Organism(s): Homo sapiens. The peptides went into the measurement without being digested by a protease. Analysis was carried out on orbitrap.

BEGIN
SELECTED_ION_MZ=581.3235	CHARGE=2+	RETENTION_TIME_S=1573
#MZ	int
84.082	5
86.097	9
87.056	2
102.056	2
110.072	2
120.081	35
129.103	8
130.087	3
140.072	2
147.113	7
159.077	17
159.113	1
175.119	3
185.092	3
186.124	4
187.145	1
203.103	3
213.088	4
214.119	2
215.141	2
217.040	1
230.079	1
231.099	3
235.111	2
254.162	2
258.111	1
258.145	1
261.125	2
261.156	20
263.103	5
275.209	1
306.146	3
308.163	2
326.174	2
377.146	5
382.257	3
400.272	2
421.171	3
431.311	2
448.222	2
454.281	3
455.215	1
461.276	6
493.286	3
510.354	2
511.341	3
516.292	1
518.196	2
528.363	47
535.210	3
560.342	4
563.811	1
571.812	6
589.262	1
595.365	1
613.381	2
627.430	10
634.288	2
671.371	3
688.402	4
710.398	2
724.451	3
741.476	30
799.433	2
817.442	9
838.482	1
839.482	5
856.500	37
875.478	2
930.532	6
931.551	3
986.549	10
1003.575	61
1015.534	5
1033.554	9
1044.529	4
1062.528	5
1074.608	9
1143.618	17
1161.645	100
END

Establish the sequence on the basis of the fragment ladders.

Precursor at m/z 581.3235 and 2+, hence neutral mass 1160.632 Da.

The y ions, taken from the C-terminus, build up from water plus a proton (19.018):
y1 147.113: +128.095 = K
y2 275.209: +128.096 = K
y3 431.311: +156.102 = R
y4 528.363: +97.052 = P
y5 627.430: +99.067 = V
y6 741.476: +114.046 = N
y7 856.500: +115.024 = D
y8 1003.575: +147.075 = F
y9 1074.608: +71.033 = A
The whole peptide (MH+) lies 87.03 above the last y ion, matching S

Starting from a proton (1.007), the b series reads from the N-terminus:
b2 159.077: +158.070 = a gap that could be A + S, or G + T
b3 306.146: +147.069 = F
b4 421.171: +115.025 = D
b5 535.210: +114.039 = N
b6 634.288: +99.078 = V
b(n) 1015.534: +381.246 = a gap that this step does not resolve
MH+ less water exceeds the last b ion by 128.10, corresponding to K

It matches SAFDNVPRKK, which is 1160.630 Da by calculation.

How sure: 0.99
Labelled peaks: 147.113 = y1, 275.209 = y2, 431.311 = y3, 528.363 = y4, 627.430 = y5, 741.476 = y6, 856.500 = y7, 1003.575 = y8, 1074.608 = y9, 159.077 = b2, 306.146 = b3, 421.171 = b4, 535.210 = b5, 634.288 = b6, 1015.534 = b9, 129.103 = y1-H2O, 130.087 = y1-NH3, 510.354 = y4-H2O, 511.341 = y4-NH3, 724.451 = y6-NH3, 838.482 = y7-H2O, 839.482 = y7-NH3, 986.549 = y8-NH3, 493.286 = y8-H2O++, 518.196 = b5-NH3, 1161.645 = precursor, 186.124 = internal-NV-CO, 214.119 = internal-NV, 230.079 = internal-DN, 254.162 = internal-PR, 263.103 = internal-FD, 377.146 = internal-FDN, 382.257 = internal-PRK, 84.082 = imm(K-NH3), 87.056 = imm(N), 120.081 = imm(F)